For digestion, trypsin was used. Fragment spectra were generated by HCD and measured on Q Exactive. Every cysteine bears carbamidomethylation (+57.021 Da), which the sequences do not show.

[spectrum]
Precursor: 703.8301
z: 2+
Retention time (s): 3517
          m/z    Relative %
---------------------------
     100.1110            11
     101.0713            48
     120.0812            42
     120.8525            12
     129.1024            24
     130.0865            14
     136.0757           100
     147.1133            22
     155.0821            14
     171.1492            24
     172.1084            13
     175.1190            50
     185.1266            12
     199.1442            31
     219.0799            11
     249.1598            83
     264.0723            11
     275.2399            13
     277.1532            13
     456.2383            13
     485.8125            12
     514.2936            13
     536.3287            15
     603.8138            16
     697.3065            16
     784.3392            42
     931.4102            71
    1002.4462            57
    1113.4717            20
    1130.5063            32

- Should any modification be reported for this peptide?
  Negative.

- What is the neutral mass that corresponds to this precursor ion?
  Evaluating 2 × (m/z − 1.00728) gives 1405.646 Da.

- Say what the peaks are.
  101.07 (immonium Q) | 120.08 (immonium F) | 136.08 (immonium Y) | 175.12 (y1) | 249.16 (a2) | 277.15 (b2) | 697.31 (y5) | 784.34 (y6) | 931.41 (y7) | 1002.45 (y8) | 1113.47 (y9-NH3) | 1130.51 (y9)

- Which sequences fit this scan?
  YLQAFSNYMNR
P(correct): 0.99

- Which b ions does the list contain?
  b2.

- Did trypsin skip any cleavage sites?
  Missed cleavages: none.